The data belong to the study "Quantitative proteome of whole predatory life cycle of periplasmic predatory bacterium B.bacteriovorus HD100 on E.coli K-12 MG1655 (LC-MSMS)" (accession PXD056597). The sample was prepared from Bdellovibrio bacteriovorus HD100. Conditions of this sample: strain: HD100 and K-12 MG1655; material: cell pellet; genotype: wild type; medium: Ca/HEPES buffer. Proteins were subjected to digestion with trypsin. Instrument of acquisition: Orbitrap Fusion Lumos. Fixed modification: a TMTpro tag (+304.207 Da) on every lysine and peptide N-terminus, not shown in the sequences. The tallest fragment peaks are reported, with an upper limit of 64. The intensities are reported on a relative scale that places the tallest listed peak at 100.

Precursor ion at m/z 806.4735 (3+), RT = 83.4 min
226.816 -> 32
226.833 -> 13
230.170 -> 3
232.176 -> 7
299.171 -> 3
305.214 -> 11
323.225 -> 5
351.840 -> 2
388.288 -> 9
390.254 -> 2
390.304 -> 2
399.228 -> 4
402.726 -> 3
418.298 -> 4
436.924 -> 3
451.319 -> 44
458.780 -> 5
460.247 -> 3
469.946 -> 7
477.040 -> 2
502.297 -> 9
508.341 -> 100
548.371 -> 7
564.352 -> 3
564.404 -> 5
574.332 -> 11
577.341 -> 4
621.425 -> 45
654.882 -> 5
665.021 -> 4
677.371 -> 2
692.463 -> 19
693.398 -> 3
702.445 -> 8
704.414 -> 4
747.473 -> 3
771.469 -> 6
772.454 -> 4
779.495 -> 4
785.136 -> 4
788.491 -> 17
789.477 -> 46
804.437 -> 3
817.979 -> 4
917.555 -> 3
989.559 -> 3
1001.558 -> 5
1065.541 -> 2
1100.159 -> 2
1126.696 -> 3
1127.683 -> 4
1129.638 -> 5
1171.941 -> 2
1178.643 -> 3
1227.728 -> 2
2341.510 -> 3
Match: DLLM[Oxidation]SGAGLLPLHSQLK
Confidence in the match: very strong
Other candidates: nothing close
Precursor error: -0.9 ppm; Explained intensity: 21%; Backbone bonds with an ion: 7 of 16; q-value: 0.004; Protein match: Uncharacterized protein (Bd2852, Q6MJC8)
Annotated peaks:
226.816 -> 32 [unknown]
226.833 -> 13 [unknown]
230.170 -> 3 [unknown]
232.176 -> 7 [unknown]
299.171 -> 3 [unknown]
305.214 -> 11 [whole tag]
323.225 -> 5 [unknown]
351.840 -> 2 [unknown]
388.288 -> 9 [unknown]
390.254 -> 2 [y4++]
390.304 -> 2 [unknown]
399.228 -> 4 [unknown]
402.726 -> 3 [unknown]
418.298 -> 4 [unknown]
436.924 -> 3 [unknown]
451.319 -> 44 [y1]
458.780 -> 5 [y5++]
460.247 -> 3 [unknown]
469.946 -> 7 [unknown]
477.040 -> 2 [unknown]
502.297 -> 9 [unknown]
508.341 -> 100 [unknown]
548.371 -> 7 [unknown]
564.352 -> 3 [unknown]
564.404 -> 5 [y2]
574.332 -> 11 [unknown]
577.341 -> 4 [unknown]
621.425 -> 45 [unknown]
654.882 -> 5 [unknown]
665.021 -> 4 [unknown]
677.371 -> 2 [unknown]
692.463 -> 19 [y3]
693.398 -> 3 [unknown]
702.445 -> 8 [unknown]
704.414 -> 4 [unknown]
747.473 -> 3 [unknown]
771.469 -> 6 [unknown]
772.454 -> 4 [unknown]
779.495 -> 4 [y4]
785.136 -> 4 [p-CH4SO+++]
788.491 -> 17 [unknown]
789.477 -> 46 [unknown]
804.437 -> 3 [unknown]
817.979 -> 4 [unknown]
917.555 -> 3 [unknown]
989.559 -> 3 [unknown]
1001.558 -> 5 [b8-CH4SO]
1065.541 -> 2 [unknown]
1100.159 -> 2 [unknown]
1126.696 -> 3 [y7]
1127.683 -> 4 [unknown]
1129.638 -> 5 [unknown]
1171.941 -> 2 [unknown]
1178.643 -> 3 [b9]
1227.728 -> 2 [b10-CH4SO]
2341.510 -> 3 [unknown]